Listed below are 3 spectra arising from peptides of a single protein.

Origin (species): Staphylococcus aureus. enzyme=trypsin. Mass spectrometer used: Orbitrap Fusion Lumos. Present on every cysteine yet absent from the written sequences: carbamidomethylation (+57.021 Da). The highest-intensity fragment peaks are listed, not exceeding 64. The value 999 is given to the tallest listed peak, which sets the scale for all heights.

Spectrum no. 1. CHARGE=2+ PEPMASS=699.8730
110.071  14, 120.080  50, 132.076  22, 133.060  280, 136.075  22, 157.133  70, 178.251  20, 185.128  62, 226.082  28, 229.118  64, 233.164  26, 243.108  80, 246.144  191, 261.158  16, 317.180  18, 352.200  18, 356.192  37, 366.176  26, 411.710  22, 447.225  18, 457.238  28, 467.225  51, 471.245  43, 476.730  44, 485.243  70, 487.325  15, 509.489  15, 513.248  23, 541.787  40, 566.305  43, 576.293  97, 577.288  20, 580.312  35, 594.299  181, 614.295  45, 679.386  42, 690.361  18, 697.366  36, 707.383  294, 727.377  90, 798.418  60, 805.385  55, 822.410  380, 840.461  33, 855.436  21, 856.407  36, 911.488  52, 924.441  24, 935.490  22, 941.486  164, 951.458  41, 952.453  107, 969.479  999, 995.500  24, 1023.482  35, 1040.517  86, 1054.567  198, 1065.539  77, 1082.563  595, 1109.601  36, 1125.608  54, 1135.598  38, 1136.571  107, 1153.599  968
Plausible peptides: {"NQITHIDFLAIN": "99%"}
Ions assigned: 110.071 (imm(H)) | 120.080 (imm(F)) | 133.060 (y1) | 157.133 (internal LA-CO) | 185.128 (internal LA) | 226.082 (b2-NH3) | 229.118 (y2-NH3) | 233.164 (internal FL-CO) | 243.108 (b2) | 246.144 (y2) | 261.158 (internal FL) | 317.180 (y3) | 352.200 (internal ITH) | 356.192 (b3) | 366.176 (internal HID) | 411.710 (b7²⁺) | 447.225 (internal DFLA) | 457.238 (b4) | 467.225 (internal THID) | 476.730 (b8-NH3²⁺) | 485.243 (b8²⁺) | 513.248 (internal HIDF) | 541.787 (b9²⁺) | 566.305 (a5) | 576.293 (b5-H2O) | 594.299 (b5) | 679.386 (a6) | 690.361 (b6-NH3) | 707.383 (b6) | 805.385 (b7-NH3) | 822.410 (b7) | 941.486 (a8) | 952.453 (b8-NH3) | 969.479 (b8) | 1054.567 (a9) | 1065.539 (b9-NH3) | 1082.563 (b9) | 1125.608 (a10) | 1135.598 (b10-H2O) | 1136.571 (b10-NH3) | 1153.599 (b10)

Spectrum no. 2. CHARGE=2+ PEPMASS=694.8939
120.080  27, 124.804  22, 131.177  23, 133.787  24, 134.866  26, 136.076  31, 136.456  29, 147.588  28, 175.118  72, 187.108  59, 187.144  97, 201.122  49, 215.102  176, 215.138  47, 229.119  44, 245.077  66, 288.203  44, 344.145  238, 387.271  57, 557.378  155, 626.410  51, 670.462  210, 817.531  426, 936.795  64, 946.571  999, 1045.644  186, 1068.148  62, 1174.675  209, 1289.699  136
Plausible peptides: {"VDEVEFIK[+42.0106]VIR": "90%"}
Ions assigned: 120.080 (imm(F)) | 175.118 (y1) | 187.108 (a2) | 201.122 (internal EV-CO) | 215.102 (b2) | 229.119 (internal EV) | 245.077 (internal DE) | 288.203 (y2) | 344.145 (b3) | 387.271 (y3) | 557.378 (y4) | 670.462 (y5) | 817.531 (y6) | 946.571 (y7) | 1045.644 (y8) | 1174.675 (y9) | 1289.699 (y10)

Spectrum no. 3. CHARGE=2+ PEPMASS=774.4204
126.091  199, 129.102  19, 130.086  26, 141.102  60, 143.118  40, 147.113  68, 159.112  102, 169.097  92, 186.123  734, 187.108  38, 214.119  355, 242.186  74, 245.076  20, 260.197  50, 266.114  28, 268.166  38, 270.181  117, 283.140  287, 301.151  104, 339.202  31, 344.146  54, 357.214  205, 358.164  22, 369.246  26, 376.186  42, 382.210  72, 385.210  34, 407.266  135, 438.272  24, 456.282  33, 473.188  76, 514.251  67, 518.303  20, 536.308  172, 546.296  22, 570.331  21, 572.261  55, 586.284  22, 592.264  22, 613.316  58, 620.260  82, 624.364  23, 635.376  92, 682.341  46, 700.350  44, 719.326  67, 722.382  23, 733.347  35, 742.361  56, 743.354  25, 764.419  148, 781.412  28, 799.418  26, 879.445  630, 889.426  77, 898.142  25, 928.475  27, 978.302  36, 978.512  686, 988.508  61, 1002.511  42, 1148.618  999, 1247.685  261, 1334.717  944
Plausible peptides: {"NVSVK[+42.0106]VDEVEFIK": "90%"}
Ions assigned: 126.091 (imm(K(ac)-NH3)) | 129.102 (y1-H2O) | 130.086 (y1-NH3) | 143.118 (imm(K(ac))) | 147.113 (y1) | 159.112 (internal VS-CO) | 169.097 (internal VS-H2O) | 186.123 (a2) | 187.108 (internal VS) | 214.119 (b2) | 242.186 (y2-H2O) | 245.076 (internal DE) | 260.197 (y2) | 270.181 (internal VK[+42.0106]) | 283.140 (b3-H2O) | 301.151 (b3) | 339.202 (internal SVK[+42.0106]-H2O) | 344.146 (internal VDE) | 357.214 (internal SVK[+42.0106]) | 376.186 (internal VEF) | 382.210 (b4-H2O) | 385.210 (internal K[+42.0106]VD) | 407.266 (y3) | 456.282 (internal VSVK[+42.0106]) | 473.188 (internal DEVE) | 514.251 (internal K[+42.0106]VDE) | 536.308 (y4) | 635.376 (y5) | 764.419 (y6) | 879.445 (y7) | 978.512 (y8) | 1148.618 (y9) | 1247.685 (y10) | 1334.717 (y11)

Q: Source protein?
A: Large ribosomal subunit protein bL25 (rplY, Q99WA2).

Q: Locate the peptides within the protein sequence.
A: NVSVKVDEVEFIK (38-50), VDEVEFIKVIR (43-53), NQITHIDFLAIN (84-95).

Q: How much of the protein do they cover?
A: 28 of 217 residues; coverage 13%.